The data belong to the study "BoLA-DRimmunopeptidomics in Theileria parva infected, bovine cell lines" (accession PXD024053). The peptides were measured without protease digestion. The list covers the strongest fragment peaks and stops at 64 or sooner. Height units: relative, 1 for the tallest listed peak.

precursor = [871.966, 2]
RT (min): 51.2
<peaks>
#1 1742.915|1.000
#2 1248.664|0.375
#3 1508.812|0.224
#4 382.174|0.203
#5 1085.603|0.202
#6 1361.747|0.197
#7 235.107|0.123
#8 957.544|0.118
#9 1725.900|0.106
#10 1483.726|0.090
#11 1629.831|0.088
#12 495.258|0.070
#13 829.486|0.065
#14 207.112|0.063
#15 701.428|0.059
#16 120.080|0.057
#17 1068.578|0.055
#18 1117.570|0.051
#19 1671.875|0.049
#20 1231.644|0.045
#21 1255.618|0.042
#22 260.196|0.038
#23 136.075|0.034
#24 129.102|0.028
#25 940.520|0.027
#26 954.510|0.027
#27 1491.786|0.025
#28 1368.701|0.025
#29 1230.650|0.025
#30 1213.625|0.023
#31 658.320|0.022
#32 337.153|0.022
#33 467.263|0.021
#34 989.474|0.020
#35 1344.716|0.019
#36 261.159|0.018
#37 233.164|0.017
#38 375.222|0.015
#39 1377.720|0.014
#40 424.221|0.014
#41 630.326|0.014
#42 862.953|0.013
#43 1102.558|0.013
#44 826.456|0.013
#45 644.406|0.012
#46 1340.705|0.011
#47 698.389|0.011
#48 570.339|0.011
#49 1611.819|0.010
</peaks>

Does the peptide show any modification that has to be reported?
None.

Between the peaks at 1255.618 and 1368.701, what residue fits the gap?
The separation is 113.083, consistent with leucine or isoleucine (L/I) at residue mass 113.084.

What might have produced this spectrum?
{"AYFLYQQQGRLDKL": "99%"}

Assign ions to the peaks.
m/z 120.080: immonium F
m/z 136.075: immonium Y
m/z 207.112: a_2
m/z 233.164: internal FL-CO
m/z 235.107: b_2
m/z 260.196: y_2
m/z 261.159: internal FL
m/z 375.222: y_3
m/z 382.174: b_3
m/z 424.221: internal YFL
m/z 467.263: a_4
m/z 495.258: b_4
m/z 630.326: a_5
m/z 644.406: y_5
m/z 658.320: b_5
m/z 701.428: y_6
m/z 829.486: y_7
m/z 862.953: precursor-H2O++
m/z 940.520: y_8-NH3
m/z 957.544: y_8
m/z 1068.578: y_9-NH3
m/z 1085.603: y_9
m/z 1230.650: y_10-H2O
m/z 1231.644: y_10-NH3
m/z 1248.664: y_10
m/z 1255.618: b_10
m/z 1340.705: a_11
m/z 1344.716: y_11-NH3
m/z 1361.747: y_11
m/z 1368.701: b_11
m/z 1483.726: b_12
m/z 1491.786: y_12-NH3
m/z 1508.812: y_12
m/z 1611.819: b_13
m/z 1671.875: y_13
m/z 1742.915: precursor

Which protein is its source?
Ia antigen-associated invariant chain (CD74, A0A3Q1MEG8), residues 52 to 65 (other genes whose proteins hold it: 1).

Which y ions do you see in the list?
y2, y3, y5, y6, y7, y8, y9, y10, y11, y12 and y13.

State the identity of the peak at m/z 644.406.
The peak at m/z 644.406 is the ion y_5, which here means the last 5 residues (RLDKL), charge 1+.

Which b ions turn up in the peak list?
b2, b3, b4, b5, b10, b11, b12 and b13.